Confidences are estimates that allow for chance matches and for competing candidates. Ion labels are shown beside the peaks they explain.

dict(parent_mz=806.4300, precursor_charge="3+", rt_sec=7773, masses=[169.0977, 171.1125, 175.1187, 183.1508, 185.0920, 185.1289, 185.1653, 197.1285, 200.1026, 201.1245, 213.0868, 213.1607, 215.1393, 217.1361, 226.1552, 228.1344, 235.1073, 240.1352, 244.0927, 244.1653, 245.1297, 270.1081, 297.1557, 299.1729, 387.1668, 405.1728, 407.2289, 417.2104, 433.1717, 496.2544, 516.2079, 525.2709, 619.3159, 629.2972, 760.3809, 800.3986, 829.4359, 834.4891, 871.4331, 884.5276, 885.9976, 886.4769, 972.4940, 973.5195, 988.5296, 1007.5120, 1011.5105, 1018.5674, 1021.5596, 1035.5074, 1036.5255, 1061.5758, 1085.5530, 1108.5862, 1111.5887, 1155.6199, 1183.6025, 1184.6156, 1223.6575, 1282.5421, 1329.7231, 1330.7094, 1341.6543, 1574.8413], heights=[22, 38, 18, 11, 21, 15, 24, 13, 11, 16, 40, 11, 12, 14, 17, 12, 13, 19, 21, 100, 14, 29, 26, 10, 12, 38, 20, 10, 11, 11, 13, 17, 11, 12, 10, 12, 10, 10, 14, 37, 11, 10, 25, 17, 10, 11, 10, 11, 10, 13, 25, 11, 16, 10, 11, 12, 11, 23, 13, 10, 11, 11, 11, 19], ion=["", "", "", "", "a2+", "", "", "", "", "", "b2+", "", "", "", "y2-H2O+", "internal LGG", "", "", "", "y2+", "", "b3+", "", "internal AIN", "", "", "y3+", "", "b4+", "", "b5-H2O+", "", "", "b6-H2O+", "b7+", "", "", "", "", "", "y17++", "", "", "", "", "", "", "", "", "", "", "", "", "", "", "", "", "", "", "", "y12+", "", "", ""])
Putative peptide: PDGYTLLGGTISSHAINISLYPK (confidence 90%)
Calculated monoisotopic mass: 2416.2638 Da; Cleavages seen: 8 of 22; Protein match: Extra-cytoplasmic Solute Receptor (bug, Q1LMV8); Organism: Cupriavidus metallidurans

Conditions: The sample material stems from Cupriavidus metallidurans CH34. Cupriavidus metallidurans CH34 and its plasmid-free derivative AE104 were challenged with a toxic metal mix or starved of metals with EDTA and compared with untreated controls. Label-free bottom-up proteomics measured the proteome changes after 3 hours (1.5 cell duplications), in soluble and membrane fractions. Sample conditions: medium: Tris-buffered mineral salt medium with sodium gluconate. Proteolytic enzyme: trypsin. Setup: Orbitrap Exploris 480, HCD.